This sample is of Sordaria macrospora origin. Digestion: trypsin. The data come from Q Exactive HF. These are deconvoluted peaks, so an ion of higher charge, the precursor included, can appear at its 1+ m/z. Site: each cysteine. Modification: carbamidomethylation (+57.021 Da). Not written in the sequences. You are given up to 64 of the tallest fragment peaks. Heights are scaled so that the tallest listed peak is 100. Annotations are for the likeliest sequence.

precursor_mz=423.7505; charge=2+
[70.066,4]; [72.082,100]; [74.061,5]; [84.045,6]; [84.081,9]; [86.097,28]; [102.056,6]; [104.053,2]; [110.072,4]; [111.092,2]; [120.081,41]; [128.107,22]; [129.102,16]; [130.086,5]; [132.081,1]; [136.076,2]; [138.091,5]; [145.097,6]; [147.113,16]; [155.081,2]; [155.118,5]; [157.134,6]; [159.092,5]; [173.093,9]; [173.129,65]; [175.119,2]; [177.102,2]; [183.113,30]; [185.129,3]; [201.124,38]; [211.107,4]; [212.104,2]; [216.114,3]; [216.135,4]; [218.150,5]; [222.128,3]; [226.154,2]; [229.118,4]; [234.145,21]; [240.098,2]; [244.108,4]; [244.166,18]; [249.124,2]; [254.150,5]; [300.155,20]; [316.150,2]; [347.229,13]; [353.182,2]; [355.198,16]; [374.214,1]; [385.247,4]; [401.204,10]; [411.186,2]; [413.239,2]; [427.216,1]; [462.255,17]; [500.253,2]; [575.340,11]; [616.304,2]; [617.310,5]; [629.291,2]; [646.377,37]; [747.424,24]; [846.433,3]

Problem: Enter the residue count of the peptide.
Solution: 8 residues long.

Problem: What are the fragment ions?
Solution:
* 147.113 = y1 +K
* 234.145 = y2 +S
* 347.229 = y3 +I
* 462.255 = y4 +D
* 575.340 = y5 +I
* 646.377 = y6 +A
* 747.424 = y7 +T
* 374.214 = y7++
* 201.124 = b2 +VT
* 385.247 = b4 +AI
* 129.102 = y1-H2O
* 130.086 = y1-NH3
* 216.135 = y2-H2O
* 183.113 = b2-H2O
* 254.150 = b3-H2O
* 173.129 = a2
* 244.166 = a3
* 145.097 = internal-TA-CO
* 155.081 = internal-TA-H2O
* 157.134 = internal-AI-CO
* 173.093 = internal-TA
* 185.129 = internal-AI
* 229.118 = internal-ID
* 300.155 = internal-AID
* 316.150 = internal-DIS
* 401.204 = internal-TAID
* 413.239 = internal-AIDI
* 72.082 = immonium V
* 74.061 = immonium T
* 84.081 = immonium K-NH3
* 86.097 = immonium L/I

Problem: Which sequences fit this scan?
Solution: VTAIDISK
Probability correct: 99%

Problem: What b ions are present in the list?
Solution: b2 and b4.